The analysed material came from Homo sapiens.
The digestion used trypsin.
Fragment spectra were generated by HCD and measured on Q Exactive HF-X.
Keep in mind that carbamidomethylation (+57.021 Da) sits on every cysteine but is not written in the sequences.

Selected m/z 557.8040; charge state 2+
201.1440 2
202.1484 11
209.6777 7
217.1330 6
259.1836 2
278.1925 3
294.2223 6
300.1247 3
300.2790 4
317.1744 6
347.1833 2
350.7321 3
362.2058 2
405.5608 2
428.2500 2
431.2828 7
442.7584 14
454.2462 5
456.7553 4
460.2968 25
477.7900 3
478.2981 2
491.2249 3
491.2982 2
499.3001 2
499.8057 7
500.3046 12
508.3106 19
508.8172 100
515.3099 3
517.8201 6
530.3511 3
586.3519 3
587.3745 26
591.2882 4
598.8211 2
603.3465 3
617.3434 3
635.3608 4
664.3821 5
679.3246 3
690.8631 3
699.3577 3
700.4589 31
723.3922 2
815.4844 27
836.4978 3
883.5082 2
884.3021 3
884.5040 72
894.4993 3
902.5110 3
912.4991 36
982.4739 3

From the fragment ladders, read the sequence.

Neutral precursor mass: 1113.593 Da, from m/z 557.8040 at charge 2+.

The y series is read from the C-terminus and starts from water plus a proton (19.018):
y? 294.2223: +275.2045 = an unread stretch
y? 431.2828: +137.0605 = H
y? 530.3511: +99.0683 = V
y? 587.3745: +57.0234 = G
y? 700.4589: +113.0844 = L/I
y? 815.4844: +115.0255 = D
y? 982.4739: +166.9895 = S(+79.97)
Interval from the last y ion to the full peptide (MH+): 132.13 = K(+4.03)

So far the sequence reads K(+4)S(ph)DLGVH[gap 275.2045], with masses in place of the unread parts. Each L may be isoleucine.

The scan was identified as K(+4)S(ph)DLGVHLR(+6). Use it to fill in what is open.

275.2045 = LR(+6) (calculated 275.205)
The peptide's calculated mass is 1113.594 Da.

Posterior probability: 0.99
Labelled peaks: 508.82: parent-H3PO4++, 884.50: y8-H3PO4, 700.46: y6, 815.48: y7, 587.37: y5, 442.76: y8-H3PO4++, 202.15: b2-H3PO4, 431.28: y3, 294.22: y2, 317.17: b3-H3PO4, 836.50: b8-H3PO4, 982.47: y8, 530.35: y4, 586.35: b6-H3PO4, 300.12: b2, 350.73: y6++, 362.21: b7-H3PO4++